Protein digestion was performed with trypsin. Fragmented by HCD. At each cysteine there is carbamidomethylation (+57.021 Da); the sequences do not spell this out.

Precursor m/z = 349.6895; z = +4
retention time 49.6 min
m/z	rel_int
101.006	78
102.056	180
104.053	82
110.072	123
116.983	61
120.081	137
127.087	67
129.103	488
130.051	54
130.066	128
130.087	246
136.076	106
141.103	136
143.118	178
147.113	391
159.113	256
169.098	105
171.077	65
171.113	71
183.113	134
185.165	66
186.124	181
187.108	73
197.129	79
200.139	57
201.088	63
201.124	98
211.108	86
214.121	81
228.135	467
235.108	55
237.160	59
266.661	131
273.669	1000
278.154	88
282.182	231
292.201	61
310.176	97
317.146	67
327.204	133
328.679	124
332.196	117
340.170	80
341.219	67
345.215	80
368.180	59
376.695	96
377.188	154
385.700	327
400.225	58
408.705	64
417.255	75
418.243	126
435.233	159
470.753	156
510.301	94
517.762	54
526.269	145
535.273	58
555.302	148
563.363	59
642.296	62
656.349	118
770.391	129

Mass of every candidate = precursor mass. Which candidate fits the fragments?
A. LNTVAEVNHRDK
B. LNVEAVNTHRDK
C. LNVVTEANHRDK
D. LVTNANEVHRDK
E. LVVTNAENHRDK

LNVEAVNTHRDK, candidate B.

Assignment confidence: almost certain, 99%
Annotated peaks: [(147.113, "y1"), (418.243, "y3"), (555.302, "y4"), (278.154, "y4²⁺"), (656.349, "y5"), (328.679, "y5²⁺"), (770.391, "y6"), (385.700, "y6²⁺"), (435.233, "y7²⁺"), (470.753, "y8²⁺"), (535.273, "y9²⁺"), (228.135, "b2"), (327.204, "b3"), (129.103, "y1-H2O"), (130.087, "y1-NH3"), (376.695, "y6-H2O²⁺"), (377.188, "y6-NH3²⁺"), (526.269, "y9-H2O²⁺"), (211.108, "b2-NH3"), (310.176, "b3-NH3"), (200.139, "a2"), (102.056, "immonium E"), (110.072, "immonium H")]